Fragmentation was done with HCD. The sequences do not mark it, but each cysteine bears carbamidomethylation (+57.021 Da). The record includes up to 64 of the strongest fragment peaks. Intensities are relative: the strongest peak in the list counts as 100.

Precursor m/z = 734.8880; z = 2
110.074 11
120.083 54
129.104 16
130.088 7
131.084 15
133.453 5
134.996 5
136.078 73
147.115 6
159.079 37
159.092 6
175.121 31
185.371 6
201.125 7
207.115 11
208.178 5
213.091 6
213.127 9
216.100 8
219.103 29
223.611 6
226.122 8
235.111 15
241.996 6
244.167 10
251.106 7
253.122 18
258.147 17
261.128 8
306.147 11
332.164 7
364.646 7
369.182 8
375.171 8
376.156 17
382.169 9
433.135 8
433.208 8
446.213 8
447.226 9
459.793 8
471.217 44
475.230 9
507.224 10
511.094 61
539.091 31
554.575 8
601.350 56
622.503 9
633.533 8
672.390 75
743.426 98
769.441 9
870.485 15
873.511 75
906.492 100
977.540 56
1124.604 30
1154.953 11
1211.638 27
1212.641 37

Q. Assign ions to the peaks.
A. y1 +R (175.121), y6 (601.350), y7 +A (672.390), y8 +A (743.426), y9 +Y (906.492), y10 +A (977.540), y11 +F (1124.604), y12 +S (1211.638), b2 +SA (159.079), b3 +V (258.147), a2 (131.084), int SF-CO (207.115), int SF (235.111), int SFA (306.147), Imm-F (120.083), Imm-Y (136.078), y12+i (1212.641)

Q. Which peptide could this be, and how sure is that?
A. SAVSFAYAAGAGQLR
Estimated confidence: confident